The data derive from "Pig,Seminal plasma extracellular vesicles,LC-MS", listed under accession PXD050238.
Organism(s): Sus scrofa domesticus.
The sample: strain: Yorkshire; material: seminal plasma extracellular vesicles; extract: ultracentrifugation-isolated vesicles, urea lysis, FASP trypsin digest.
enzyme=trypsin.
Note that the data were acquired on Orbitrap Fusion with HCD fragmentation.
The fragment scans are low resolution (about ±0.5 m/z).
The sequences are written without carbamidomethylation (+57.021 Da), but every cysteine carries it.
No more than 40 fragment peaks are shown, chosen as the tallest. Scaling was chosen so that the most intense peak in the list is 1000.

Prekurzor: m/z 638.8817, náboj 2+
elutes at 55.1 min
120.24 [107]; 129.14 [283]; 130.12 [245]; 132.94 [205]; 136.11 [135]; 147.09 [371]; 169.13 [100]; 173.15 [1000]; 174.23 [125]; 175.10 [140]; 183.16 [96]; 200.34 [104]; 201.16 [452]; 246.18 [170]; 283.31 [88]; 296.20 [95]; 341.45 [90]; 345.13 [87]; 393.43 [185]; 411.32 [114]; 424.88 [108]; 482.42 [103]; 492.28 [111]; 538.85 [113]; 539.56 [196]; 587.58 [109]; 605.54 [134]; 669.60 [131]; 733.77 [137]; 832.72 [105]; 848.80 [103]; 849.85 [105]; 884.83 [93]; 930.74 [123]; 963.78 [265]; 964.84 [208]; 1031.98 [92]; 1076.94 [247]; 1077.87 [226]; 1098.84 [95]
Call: SLLDDKLVFVK
Posterior probability: 99%
PTMs: none
Precursor error: +3.9 ppm
Share of listed intensity explained: 64%
Bond coverage: 9 of 10
Measured neutral mass: 1275.749 Da
Explained peaks:
- 173.15: a2
- 201.16: b2
- 147.09: y1
- 129.14: y1-H2O
- 963.78: y8
- 1076.94: y9
- 964.84: y8 M+1
- 393.43: y3
- 246.18: y2
- 733.77: y6
- 605.54: y5
- 411.32: b4-H2O
- 538.85: y9++
- 492.28: y4
- 424.88: y7++
- 120.24: imm F
- 482.42: y8++
- 848.80: y7
- 183.16: b2-H2O
- 296.20: b3-H2O
- 884.83: b8